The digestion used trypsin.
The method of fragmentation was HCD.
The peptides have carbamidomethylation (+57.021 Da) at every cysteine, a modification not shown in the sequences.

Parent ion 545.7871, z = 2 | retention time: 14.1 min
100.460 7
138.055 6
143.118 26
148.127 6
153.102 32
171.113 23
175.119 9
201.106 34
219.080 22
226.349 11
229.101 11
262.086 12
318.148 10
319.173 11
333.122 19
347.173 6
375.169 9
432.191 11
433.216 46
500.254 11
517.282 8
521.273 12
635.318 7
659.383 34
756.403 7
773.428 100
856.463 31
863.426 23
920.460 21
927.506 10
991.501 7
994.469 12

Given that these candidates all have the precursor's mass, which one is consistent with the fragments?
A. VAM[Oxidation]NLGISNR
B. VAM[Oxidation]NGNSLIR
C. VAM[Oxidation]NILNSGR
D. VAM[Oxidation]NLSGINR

C

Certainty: very strong
Assigned peaks: {"a2": 143.118, "b2-18": 153.102, "b2": 171.113, "y1": 175.119, "int AM[Oxidation]": 219.080, "int M[Oxidation]N": 262.086, "b3": 318.148, "y3": 319.173, "int AM[Oxidation]N": 333.122, "int M[Oxidation]NI": 375.169, "b4": 432.191, "y4": 433.216, "y6": 659.383, "y7-17": 756.403, "y7": 773.428, "y8-64": 856.463, "y8": 920.460, "y9-64": 927.506, "y9": 991.501}